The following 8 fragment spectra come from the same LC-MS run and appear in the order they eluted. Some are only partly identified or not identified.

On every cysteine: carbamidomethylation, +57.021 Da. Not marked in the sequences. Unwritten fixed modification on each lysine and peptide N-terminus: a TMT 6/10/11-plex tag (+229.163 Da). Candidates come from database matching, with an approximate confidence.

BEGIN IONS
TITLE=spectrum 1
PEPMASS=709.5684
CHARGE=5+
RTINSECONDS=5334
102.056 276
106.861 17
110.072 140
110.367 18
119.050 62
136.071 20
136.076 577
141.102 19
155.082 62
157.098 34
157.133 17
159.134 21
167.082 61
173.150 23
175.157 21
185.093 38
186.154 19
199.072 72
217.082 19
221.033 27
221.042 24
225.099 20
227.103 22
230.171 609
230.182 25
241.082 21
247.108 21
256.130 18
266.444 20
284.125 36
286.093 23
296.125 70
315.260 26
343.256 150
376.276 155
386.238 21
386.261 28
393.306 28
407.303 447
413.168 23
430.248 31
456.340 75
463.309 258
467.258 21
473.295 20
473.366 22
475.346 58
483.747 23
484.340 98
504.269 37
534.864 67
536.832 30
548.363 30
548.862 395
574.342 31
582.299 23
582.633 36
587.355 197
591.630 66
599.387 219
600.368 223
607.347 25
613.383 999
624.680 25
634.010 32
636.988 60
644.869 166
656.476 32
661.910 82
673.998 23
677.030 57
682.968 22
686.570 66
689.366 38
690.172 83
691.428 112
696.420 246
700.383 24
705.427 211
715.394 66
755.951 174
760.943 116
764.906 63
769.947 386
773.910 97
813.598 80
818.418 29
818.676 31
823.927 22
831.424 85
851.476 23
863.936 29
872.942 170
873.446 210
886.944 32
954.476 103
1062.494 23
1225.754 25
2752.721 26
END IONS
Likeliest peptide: LLKPGEEPSEYT(+79.97)DEEDTKDHSK
Confidence: 0.95
Molecular formula: C140[13C]16H248N31[15N]4O55P
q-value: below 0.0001
Neutral mass: 3542.806 Da
Fragment assignments: {"102.056": "Imm-E", "110.072": "Imm-H", "136.076": "Imm-Y", "155.082": "internal-PG", "157.098": "internal-PS-CO", "167.082": "internal-PS-H2O", "185.093": "internal-PS", "199.072": "internal-SE-H2O", "217.082": "internal-SE", "225.099": "internal-HS", "227.103": "internal-EP", "230.171": "cleaved tag", "284.125": "internal-PGE", "315.260": "a1", "343.256": "b1", "376.276": "y1", "407.303": "b3(2+)", "413.168": "internal-PGEE", "430.248": "y7(3+)", "456.340": "b2", "463.309": "y2", "473.295": "internal-KD", "484.340": "b5(2+)", "536.832": "y5(2+)", "548.862": "b6(2+)", "574.342": "internal-DTK", "587.355": "y6(2+)", "600.368": "y3", "613.383": "b7(2+)", "644.869": "y7(2+)", "661.910": "b8(2+)", "689.366": "internal-DTKD", "696.420": "b9-H2O(2+)", "700.383": "y8-H2O(2+)", "705.427": "b9(2+)", "715.394": "y4", "760.943": "b10-H2O(2+)", "764.906": "y9-H2O(2+)", "769.947": "b10(2+)", "773.910": "y9(2+)", "813.598": "b3", "831.424": "y10(2+)", "851.476": "b11(2+)", "872.942": "y11-H3PO4(2+)", "873.446": "y11-H3PO4(2+) iso1", "954.476": "y12-H3PO4(2+)", "1225.754": "b7"}

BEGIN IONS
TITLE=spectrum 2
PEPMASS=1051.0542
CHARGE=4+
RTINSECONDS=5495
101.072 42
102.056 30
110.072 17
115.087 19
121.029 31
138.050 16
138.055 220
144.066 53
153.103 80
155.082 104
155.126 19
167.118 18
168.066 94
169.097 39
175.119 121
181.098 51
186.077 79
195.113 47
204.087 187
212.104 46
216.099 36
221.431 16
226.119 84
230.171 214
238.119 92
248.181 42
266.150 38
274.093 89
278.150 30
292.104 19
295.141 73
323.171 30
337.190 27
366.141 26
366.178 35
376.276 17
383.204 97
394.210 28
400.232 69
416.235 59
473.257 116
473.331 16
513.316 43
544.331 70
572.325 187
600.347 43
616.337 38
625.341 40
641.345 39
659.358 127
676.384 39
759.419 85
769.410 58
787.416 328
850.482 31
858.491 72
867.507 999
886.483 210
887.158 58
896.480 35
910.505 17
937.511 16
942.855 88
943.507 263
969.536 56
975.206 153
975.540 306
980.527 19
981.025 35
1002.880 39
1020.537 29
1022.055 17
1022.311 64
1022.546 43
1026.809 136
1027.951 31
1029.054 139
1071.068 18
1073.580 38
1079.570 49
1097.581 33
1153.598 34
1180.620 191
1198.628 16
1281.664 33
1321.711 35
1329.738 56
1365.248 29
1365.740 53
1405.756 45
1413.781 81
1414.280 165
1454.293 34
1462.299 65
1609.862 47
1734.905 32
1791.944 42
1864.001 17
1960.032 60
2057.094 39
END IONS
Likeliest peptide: GEGVSQVGPGT(+79.97)PPAPESPRKPISGVQGNDPGISLPQR
Confidence: 0.95
Molecular formula: C173[13C]8H297N50[15N]2O60P
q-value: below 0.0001
Neutral mass: 4200.188 Da
Fragment assignments: {"101.072": "Imm-Q", "102.056": "Imm-E", "155.082": "internal-GP", "167.118": "internal-PP-CO", "169.097": "internal-PA", "175.119": "y1", "195.113": "internal-PP", "212.104": "internal-GPG", "216.099": "internal-SQ", "226.119": "internal-PQ", "230.171": "cleaved tag", "266.150": "internal-PPA", "383.204": "y3-NH3", "400.232": "y3", "416.235": "b2", "473.257": "b3", "513.316": "y4", "544.331": "a4", "572.325": "b4", "600.347": "y5", "641.345": "b5-H2O", "659.358": "b5", "759.419": "a6", "769.410": "b6-H2O", "787.416": "b6", "850.482": "y8-NH3", "858.491": "a7", "867.507": "y8", "886.483": "b7", "910.505": "y24(3+)", "942.855": "y25(3+)", "943.507": "b8", "975.206": "y26(3+)", "975.540": "y26(3+) iso1", "1022.546": "b9-H2O", "1079.570": "b10-H2O", "1097.581": "b10", "1153.598": "y11", "1180.620": "b11-H3PO4", "1281.664": "y12", "1329.738": "y23(2+)", "1365.248": "y24(2+)", "1365.740": "y24(2+) iso1", "1413.781": "y25(2+)", "1414.280": "y25(2+) iso1", "1462.299": "y26(2+)", "1734.905": "y17"}

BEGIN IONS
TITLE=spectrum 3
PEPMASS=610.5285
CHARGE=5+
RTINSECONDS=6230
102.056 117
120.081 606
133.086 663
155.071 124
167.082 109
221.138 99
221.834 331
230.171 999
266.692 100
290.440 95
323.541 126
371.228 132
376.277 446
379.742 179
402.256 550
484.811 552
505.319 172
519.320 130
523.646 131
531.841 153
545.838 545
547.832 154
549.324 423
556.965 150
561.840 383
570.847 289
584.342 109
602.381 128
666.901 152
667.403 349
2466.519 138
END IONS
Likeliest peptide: TAFPSKLETT(+79.97)PTTS(+79.97)PLPERK
Confidence: 0.50
Lower-ranked matches: TAFPSKLETTPTT(+79.97)S(+79.97)PLPERK - 0.20; TAFPSKLET(+79.97)TPTTS(+79.97)PLPERK - 0.15; TAFPSKLETTPT(+79.97)TS(+79.97)PLPERK - 0.10
Localization is not certain.
Neutral mass: 3047.606 Da
Fragment assignments (best match): {"102.056": "Imm-E", "120.081": "Imm-F", "230.171": "cleaved tag", "266.692": "y2(2+)", "323.541": "y6(3+)", "371.228": "y4-NH3(2+)", "376.277": "y1", "379.742": "y4(2+)", "402.256": "b2", "484.811": "y6(2+)", "519.320": "y7-H3PO4(2+)", "545.838": "b6(2+)", "549.324": "b3", "602.381": "b7(2+)", "666.901": "b8(2+)"}

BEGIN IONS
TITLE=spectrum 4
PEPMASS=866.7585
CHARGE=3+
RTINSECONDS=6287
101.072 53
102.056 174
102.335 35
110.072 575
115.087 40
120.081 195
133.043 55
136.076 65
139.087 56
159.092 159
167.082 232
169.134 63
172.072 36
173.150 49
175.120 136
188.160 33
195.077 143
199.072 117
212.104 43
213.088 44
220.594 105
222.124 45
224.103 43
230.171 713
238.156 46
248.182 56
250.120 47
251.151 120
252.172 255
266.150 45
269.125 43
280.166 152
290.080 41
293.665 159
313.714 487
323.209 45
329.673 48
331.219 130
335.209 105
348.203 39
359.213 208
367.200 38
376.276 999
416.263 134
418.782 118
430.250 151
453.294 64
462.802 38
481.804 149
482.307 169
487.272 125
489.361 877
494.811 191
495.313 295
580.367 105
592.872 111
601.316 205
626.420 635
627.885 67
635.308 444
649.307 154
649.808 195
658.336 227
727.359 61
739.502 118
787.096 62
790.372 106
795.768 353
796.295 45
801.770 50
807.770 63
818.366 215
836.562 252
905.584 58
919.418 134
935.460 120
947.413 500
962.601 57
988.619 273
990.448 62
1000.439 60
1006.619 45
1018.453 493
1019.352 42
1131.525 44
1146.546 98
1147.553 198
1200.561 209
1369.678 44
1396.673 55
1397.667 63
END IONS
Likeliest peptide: EAGNGCEAIS(+79.97)PVTS(+79.97)PLHLK
Confidence: 0.98
Molecular formula: C100[13C]8H180N26[15N]2O39P2S
Neutral mass: 2597.254 Da
Fragment assignments: {"102.056": "Imm-E", "110.072": "Imm-H", "133.043": "Imm-C(cam)", "172.072": "internal-GN", "230.171": "cleaved tag", "251.151": "internal-LH", "290.080": "internal-CE", "313.714": "y3(2+)", "331.219": "a1", "348.203": "internal-PLH", "359.213": "b1", "376.276": "y1", "418.782": "y5(2+)", "430.250": "b2", "453.294": "y6-H3PO4(2+)", "487.272": "b3", "489.361": "y2", "601.316": "b4", "626.420": "y3", "658.336": "b5", "739.502": "y4", "790.372": "a6", "818.366": "b6", "836.562": "y5", "905.584": "y6-H3PO4", "919.418": "a7", "947.413": "b7", "990.448": "a8", "1000.439": "b8-H2O", "1006.619": "y7-H3PO4", "1018.453": "b8", "1131.525": "b9", "1200.561": "b10-H3PO4", "1396.673": "b12-H3PO4", "1397.667": "b12-H3PO4 iso1"}

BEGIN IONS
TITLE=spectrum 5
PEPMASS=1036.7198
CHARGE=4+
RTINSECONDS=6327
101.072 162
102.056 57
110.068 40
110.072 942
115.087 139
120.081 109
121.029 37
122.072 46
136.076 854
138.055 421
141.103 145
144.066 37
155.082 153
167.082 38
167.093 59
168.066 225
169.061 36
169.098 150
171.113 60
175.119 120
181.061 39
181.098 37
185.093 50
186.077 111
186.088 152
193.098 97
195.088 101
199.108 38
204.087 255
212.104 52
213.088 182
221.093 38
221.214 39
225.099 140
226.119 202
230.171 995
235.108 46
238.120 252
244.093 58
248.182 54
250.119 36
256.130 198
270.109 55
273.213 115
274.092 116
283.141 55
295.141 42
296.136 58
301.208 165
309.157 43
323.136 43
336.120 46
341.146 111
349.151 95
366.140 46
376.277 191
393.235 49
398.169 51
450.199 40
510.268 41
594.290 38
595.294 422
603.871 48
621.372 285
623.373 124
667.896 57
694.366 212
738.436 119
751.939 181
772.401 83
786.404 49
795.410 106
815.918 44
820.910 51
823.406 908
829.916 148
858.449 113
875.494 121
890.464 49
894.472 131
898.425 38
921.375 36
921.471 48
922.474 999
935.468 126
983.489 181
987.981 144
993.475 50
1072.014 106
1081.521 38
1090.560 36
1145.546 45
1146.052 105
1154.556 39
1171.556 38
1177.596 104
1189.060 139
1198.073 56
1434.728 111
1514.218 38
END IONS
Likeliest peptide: YSDVEVPASVTGHS(+79.97)FASDGDSGTCS(+79.97)PLRHSFQK
Confidence: 0.30
Lower-ranked matches: YSDVEVPASVTGHS(+79.97)FASDGDS(+79.97)GTCSPLRHSFQK - 0.20; YSDVEVPASVTGHSFAS(+79.97)DGDSGTCS(+79.97)PLRHSFQK - 0.10; YSDVEVPASVTGHS(+79.97)FASDGDSGT(+79.97)CSPLRHSFQK - 0.10; none of these - 0.30
Localization is not certain.
Neutral mass: 4142.850 Da
Fragment assignments (best match): {"101.072": "Imm-Q", "102.056": "Imm-E", "110.072": "Imm-H", "120.081": "Imm-F", "136.076": "Imm-Y", "141.103": "internal-PA-CO", "167.093": "internal-GH-CO", "169.098": "internal-PA", "195.088": "internal-GH", "225.099": "internal-HS", "230.171": "cleaved tag", "235.108": "internal-SF", "238.120": "internal-PAS-H2O", "256.130": "internal-PAS", "296.136": "internal-TGH", "376.277": "y1", "393.235": "b1", "595.294": "b3", "621.372": "y8(2+)", "694.366": "b4", "738.436": "y4", "786.404": "b13(2+)", "795.410": "a5", "820.910": "b14-H3PO4(2+)", "823.406": "b5", "858.449": "y13-H3PO4(2+)", "875.494": "y5", "898.425": "y13-H2O(2+)", "922.474": "b6", "1090.560": "b8", "1154.556": "y19-H3PO4(2+)", "1177.596": "b9", "1434.728": "b12"}

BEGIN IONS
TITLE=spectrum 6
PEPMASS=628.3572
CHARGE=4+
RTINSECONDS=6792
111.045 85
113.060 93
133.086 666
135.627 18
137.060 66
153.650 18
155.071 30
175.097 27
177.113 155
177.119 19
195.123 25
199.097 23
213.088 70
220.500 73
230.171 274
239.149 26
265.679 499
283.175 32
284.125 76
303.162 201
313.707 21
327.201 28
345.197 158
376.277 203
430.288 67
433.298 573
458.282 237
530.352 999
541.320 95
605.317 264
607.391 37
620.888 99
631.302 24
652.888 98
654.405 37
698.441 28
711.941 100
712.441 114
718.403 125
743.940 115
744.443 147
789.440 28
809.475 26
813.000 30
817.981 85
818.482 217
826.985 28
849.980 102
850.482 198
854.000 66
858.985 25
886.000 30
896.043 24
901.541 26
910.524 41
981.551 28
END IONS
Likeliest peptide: DIM(+15.99)LATGKLS(+79.97)PDAIPGK
Confidence: 0.98
Molecular formula: C100[13C]12H192N22[15N]3O34PS
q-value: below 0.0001
Neutral mass: 2509.400 Da
Fragment assignments: {"213.088": "internal-PD", "230.171": "cleaved tag", "265.679": "y3(2+)", "284.125": "internal-PDA", "313.707": "y4-NH3(2+)", "345.197": "b1", "376.277": "y1", "430.288": "a2", "433.298": "y2", "458.282": "b2", "530.352": "y3", "541.320": "b3-CH4SO", "605.317": "b3", "652.888": "b8(2+)", "654.405": "b4-CH4SO", "718.403": "b4", "743.940": "b10-H3PO4(2+)", "744.443": "b10-H3PO4(2+) iso1", "789.440": "b5", "849.980": "b12-H3PO4(2+)", "850.482": "b12-H3PO4(2+) iso1"}

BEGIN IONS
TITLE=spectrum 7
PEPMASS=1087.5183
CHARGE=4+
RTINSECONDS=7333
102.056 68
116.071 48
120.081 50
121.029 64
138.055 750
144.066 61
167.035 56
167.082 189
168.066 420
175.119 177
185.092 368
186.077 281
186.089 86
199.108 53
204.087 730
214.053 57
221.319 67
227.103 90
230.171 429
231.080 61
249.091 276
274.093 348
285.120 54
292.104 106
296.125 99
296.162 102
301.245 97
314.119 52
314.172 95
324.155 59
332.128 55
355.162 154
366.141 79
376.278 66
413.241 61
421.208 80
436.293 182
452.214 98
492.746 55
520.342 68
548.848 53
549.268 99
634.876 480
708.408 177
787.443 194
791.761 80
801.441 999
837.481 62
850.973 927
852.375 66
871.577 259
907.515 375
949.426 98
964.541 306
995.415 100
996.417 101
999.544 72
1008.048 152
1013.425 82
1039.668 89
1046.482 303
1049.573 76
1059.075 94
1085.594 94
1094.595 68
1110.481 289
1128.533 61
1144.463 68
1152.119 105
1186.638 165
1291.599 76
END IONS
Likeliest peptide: VGGAKPAGGDFGEVLNSTANATSTM(+15.99)TTEPPPEQM(+15.99)TES(+79.97)P
Confidence: 0.60
Lower-ranked matches: VGGAKPAGGDFGEVLNSTANATSTM(+15.99)TTEPPPEQM(+15.99)T(+79.97)ESP - 0.10; VGGAKPAGGDFGEVLNSTANATS(+79.97)TM(+15.99)TTEPPPEQM(+15.99)TESP - 0.05; none of these - 0.25
Localization is not certain.
Neutral mass: 4346.044 Da
Fragment assignments (best match): {"102.056": "Imm-E", "116.071": "y1", "120.081": "Imm-F", "185.092": "y2-H3PO4", "186.089": "internal-AN", "199.108": "internal-EP-CO", "227.103": "internal-EP", "230.171": "cleaved tag", "231.080": "internal-TM(+15.99)-H2O", "249.091": "internal-TM(+15.99)", "301.245": "a1", "324.155": "internal-EPP", "355.162": "internal-PEQ", "421.208": "internal-EPPP", "436.293": "b5(2+)", "452.214": "internal-PPEQ", "520.342": "b7(2+)", "548.848": "b8(2+)", "549.268": "internal-PPPEQ", "634.876": "b10(2+)", "708.408": "b11(2+)", "801.441": "b13(2+)", "850.973": "b14(2+)", "871.577": "b5", "907.515": "b15(2+)", "964.541": "b16(2+)", "999.544": "b17-NH3(2+)", "1008.048": "b17(2+)", "1013.425": "y9-H3PO4", "1039.668": "b7", "1049.573": "b18-H2O(2+)", "1085.594": "b19-NH3(2+)", "1110.481": "y10-H3PO4", "1144.463": "y10-CH4SO", "1186.638": "b21(2+)"}

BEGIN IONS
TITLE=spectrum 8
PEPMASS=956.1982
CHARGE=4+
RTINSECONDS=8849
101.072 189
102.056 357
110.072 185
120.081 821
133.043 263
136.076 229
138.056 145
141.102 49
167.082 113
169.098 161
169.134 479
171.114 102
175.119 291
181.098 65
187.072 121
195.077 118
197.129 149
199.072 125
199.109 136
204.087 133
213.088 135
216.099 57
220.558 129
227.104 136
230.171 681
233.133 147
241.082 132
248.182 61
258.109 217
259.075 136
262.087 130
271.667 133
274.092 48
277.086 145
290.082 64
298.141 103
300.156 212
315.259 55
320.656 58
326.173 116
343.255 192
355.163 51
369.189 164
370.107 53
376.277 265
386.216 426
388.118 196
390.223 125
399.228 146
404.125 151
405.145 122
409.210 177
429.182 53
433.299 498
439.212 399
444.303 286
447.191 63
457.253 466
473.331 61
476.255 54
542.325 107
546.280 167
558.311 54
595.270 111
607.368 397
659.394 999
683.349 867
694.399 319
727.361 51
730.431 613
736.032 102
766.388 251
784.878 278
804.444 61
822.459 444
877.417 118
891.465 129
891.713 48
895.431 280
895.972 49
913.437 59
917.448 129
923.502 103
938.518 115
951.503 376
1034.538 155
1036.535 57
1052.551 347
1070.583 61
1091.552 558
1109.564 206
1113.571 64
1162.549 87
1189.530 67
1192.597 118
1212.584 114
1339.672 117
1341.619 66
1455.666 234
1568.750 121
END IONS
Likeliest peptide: LTYSQETCENLQEM(+15.99)LGELFTPVET(+79.97)PEAPNR
Confidence: 0.99
Molecular formula: C158[13C]4H255N39[15N]O60PS2
Neutral mass: 3820.764 Da
Fragment assignments: {"101.072": "Imm-Q", "102.056": "Imm-E", "120.081": "Imm-F", "133.043": "Imm-C(cam)", "136.076": "Imm-Y", "141.102": "internal-AP-CO", "169.098": "internal-AP", "169.134": "internal-PV-CO", "171.114": "internal-LG", "175.119": "y1", "181.098": "internal-TP-H2O", "187.072": "internal-GE", "197.129": "internal-PV", "199.109": "internal-TP", "216.099": "internal-SQ", "227.104": "internal-PE", "230.171": "cleaved tag", "258.109": "internal-QE", "259.075": "internal-EM(+15.99)-H2O", "262.087": "internal-TC", "277.086": "internal-EM(+15.99)", "290.082": "internal-CE", "298.141": "internal-PEA", "300.156": "internal-LGE", "315.259": "a1", "326.173": "internal-PVE", "343.255": "b1", "369.189": "y3-NH3", "386.216": "y3", "404.125": "internal-CEN", "405.145": "internal-QEM(+15.99)", "444.303": "b2", "447.191": "internal-EM(+15.99)LG", "457.253": "y4", "546.280": "y10-H3PO4(2+)", "595.270": "y10(2+)", "607.368": "b3", "683.349": "y6", "694.399": "b4", "766.388": "y7-H3PO4", "804.444": "b5-H2O", "822.459": "b5", "895.431": "y8-H3PO4", "923.502": "a6", "951.503": "b6", "1034.538": "b7-H2O", "1052.551": "b7", "1091.552": "y10-H3PO4", "1189.530": "y10", "1192.597": "y11-H3PO4", "1212.584": "b8", "1339.672": "y12-H3PO4", "1341.619": "b9", "1455.666": "b10", "1568.750": "b11"}

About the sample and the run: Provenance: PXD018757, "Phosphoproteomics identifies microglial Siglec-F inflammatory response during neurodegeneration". Sampled organism(s): Mus musculus. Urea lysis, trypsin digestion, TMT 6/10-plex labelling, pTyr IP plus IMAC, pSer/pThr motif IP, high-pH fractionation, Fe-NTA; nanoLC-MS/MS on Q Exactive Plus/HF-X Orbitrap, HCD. Experimental condition: method: TMT labelled, phosphopeptide enrichment, LC-MS/MS. Proteins were proteolysed with trypsin. Fragmentation | HCD.